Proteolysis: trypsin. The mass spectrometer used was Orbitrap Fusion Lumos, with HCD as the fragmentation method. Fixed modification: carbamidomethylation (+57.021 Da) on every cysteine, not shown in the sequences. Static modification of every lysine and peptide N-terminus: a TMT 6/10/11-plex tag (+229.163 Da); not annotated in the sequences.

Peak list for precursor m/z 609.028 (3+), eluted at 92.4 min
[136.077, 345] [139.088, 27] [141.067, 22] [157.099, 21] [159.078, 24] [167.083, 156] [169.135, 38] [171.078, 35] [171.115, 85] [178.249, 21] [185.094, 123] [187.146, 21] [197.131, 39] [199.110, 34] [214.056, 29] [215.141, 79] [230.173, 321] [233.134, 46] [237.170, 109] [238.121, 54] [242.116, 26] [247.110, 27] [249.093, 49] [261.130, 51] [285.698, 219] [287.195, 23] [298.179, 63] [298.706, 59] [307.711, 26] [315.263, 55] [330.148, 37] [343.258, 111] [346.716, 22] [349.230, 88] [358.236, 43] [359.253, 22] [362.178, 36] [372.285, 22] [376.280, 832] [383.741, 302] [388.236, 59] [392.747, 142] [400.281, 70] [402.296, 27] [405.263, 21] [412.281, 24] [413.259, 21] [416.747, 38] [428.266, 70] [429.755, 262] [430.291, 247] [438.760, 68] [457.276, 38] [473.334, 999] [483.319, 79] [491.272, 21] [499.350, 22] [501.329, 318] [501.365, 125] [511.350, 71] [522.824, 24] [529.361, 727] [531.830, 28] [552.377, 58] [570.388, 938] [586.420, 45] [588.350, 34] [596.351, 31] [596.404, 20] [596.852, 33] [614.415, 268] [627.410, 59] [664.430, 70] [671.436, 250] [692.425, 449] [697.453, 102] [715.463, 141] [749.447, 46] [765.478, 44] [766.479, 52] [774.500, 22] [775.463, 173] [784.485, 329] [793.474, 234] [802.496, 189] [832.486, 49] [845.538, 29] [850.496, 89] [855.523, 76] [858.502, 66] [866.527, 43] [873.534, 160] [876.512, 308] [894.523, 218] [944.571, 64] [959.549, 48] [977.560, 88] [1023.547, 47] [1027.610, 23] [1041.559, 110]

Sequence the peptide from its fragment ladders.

The precursor has m/z 609.028 and charge 3+, which gives a neutral mass of 1824.062 Da.

y-ion series, C-terminus onward, starting at 19.018 (water plus a proton):
y1 376.280: +357.262 = K(+229.16)
y2 473.334: +97.054 = P
y3 570.388: +97.054 = P
y4 671.436: +101.048 = T
Final y -> MH+: 1153.63 = an unassigned stretch

b ladder, starting at 1.007 for a proton, read from the N-terminus:
b1 343.258: +342.251 = L/I with the terminal +229.16
b2 430.291: +87.033 = S
b3 529.361: +99.070 = V
b4 692.425: +163.064 = Y
b5 793.474: +101.049 = T
b6 894.523: +101.049 = T
b7 1041.559: +147.036 = M(+15.99)

Across the two ladders, b 1041.559 to the complement of y 671.436: 113.08 = L/I

Match: LSVYTTM(+15.99)ITPPK, calculated mass 1824.047 Da. The ladders do not distinguish L from I.

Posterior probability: 99%
Ion assignments: {"y1+": 376.280, "y2+": 473.334, "y2++": 237.170, "y3+": 570.388, "y3++": 285.698, "y4+": 671.436, "b1+": 343.258, "b2+": 430.291, "b3+": 529.361, "b4+": 692.425, "b5+": 793.474, "b6+": 894.523, "b7+": 1041.559, "y1-NH3+": 359.253, "y3-H2O+": 552.377, "y6-H2O++": 457.276, "b2-H2O+": 412.281, "b3-H2O+": 511.350, "b5-H2O+": 775.463, "b6-H2O+": 876.512, "b7-CH4SO+": 977.560, "b7-H2O+": 1023.547, "a1+": 315.263, "a2+": 402.296, "a3+": 501.365, "a4+": 664.430, "a5+": 765.478, "a6+": 866.527, "int(TP-CO)": 171.115, "int(IT-CO)": 187.146, "int(IT-H2O)": 197.131, "int(TP)": 199.110, "int(IT)": 215.141, "int(M(+15.99)I-CO)": 233.134, "int(TM(+15.99))": 249.093, "int(M(+15.99)I)": 261.130, "int(TM(+15.99)I)": 362.178, "Y immonium": 136.077, "intact tag": 230.173}